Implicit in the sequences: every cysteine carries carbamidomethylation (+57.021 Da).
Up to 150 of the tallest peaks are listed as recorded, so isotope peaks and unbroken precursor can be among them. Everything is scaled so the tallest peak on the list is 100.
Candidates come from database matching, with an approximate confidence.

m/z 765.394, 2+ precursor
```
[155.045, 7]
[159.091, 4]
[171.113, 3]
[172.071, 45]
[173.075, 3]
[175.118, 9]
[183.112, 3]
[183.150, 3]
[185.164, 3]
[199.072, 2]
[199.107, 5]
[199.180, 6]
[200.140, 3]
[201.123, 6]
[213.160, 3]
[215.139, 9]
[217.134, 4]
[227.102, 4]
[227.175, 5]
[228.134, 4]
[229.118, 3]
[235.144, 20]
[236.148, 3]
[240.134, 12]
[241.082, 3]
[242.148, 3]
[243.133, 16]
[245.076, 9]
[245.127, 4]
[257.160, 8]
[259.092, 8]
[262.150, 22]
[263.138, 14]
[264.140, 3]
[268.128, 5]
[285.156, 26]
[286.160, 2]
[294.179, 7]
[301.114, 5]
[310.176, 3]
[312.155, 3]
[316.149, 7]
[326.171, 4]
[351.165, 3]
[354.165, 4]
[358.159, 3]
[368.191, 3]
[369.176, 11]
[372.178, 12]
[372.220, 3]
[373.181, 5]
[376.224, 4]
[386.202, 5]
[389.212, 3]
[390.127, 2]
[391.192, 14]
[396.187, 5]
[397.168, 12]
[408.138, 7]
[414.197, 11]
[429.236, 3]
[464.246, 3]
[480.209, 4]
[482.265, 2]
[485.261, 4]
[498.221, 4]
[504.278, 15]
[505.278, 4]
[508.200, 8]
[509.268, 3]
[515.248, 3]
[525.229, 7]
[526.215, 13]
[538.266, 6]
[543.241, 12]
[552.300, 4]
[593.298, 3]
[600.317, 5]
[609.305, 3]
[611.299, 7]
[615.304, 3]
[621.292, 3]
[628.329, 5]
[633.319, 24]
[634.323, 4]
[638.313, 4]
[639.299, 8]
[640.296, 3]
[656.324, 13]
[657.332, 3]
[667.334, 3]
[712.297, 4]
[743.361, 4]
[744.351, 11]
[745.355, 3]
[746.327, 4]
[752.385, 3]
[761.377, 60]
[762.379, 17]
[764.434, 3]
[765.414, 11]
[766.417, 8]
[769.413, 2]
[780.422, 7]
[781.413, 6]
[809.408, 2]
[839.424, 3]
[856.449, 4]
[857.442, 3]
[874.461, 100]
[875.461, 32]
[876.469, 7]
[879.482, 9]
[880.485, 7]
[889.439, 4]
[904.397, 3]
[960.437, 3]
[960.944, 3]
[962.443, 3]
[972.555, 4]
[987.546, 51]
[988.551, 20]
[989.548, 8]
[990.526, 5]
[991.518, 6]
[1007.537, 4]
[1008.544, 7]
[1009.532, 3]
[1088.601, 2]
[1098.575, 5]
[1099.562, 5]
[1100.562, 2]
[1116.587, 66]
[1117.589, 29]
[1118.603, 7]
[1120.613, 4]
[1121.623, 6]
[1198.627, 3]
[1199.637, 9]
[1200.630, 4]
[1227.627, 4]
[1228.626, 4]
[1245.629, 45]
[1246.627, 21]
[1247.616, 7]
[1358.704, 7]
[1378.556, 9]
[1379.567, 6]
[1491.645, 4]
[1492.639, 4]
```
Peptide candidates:
1. GNLEEIIQELESR (almost certain)
Modified residues: none
Chemical formula: C64H108N18O25
Matched intensity: 69%
Backbone bonds with an ion: 11 of 12
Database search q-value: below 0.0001
Protein: Ribosomal RNA small subunit methyltransferase I (rsmI, O67195)
Residues: 196-208
Order taken from the database: G1-N2
Peak labels:
155.045  b(2)-NH3
172.071  b(2)
173.075  b(2) iso1
175.118  y(1)
199.180  int. II-CO
200.140  int. NL-CO
215.139  int. LE-CO
227.175  int. II
228.134  int. NL
241.082  int. EE-H2O
242.148  int. IQ
243.133  int. LE
245.127  y(2)-NH3
257.160  a(3)
259.092  int. EE
262.150  y(2)
268.128  b(3)-NH3
285.156  b(3)
286.160  b(3) iso1
354.165  int. LEE-H2O
372.178  int. LEE
373.181  y(3)-H2O
386.202  a(4)
391.192  y(3)
396.187  b(4)-H2O
397.168  b(4)-NH3
414.197  b(4)
485.261  int. LEEI
504.278  y(4)
505.278  y(4) iso1
515.248  a(5)
525.229  b(5)-H2O
526.215  b(5)-NH3
543.241  b(5)
615.304  y(5)-H2O
628.329  a(6)
633.319  y(5)
634.323  y(5) iso1
638.313  b(6)-H2O
639.299  b(6)-NH3
656.324  b(6)
657.332  b(6) iso1
743.361  y(6)-H2O
744.351  y(6)-NH3
745.355  y(6)-NH3 iso1
752.385  b(7)-NH3
761.377  y(6)
762.379  y(6) iso1
769.413  b(7)
856.449  y(7)-H2O
857.442  y(7)-NH3
874.461  y(7)
875.461  y(7) iso1
876.469  y(7) iso2
987.546  y(8)
988.551  y(8) iso1
989.548  y(8) iso2
1098.575  y(9)-H2O
1099.562  y(9)-NH3
1100.562  y(9)-NH3 iso1
1116.587  y(9)
1117.589  y(9) iso1
1227.627  y(10)-H2O
1228.626  y(10)-H2O iso1
1245.629  y(10)
1246.627  y(10) iso1
1358.704  y(11)
Likely also present: YVILSDILGDEDHLGDMDFK, 3+, precursor 765.70. Ions: b(2) 263.138, y(2) 294.179, b(3) 376.224, y(6) 712.297, y(8) 962.443, y(12) 1378.556, y(13) 1491.645

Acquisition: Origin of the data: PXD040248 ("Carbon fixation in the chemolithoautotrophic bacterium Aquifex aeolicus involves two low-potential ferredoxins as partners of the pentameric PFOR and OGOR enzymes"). The sample was obtained from Aquifex aeolicus. Sample details: strain: VF5; material: cells; medium: SME mineral medium with thiosulfate under H2/CO2; time: late exponential phase; extract: total protein extract (5% SDS), S-Trap digestion. The protein sample was treated with trypsin for digestion. Acquisition: HCD on Q Exactive.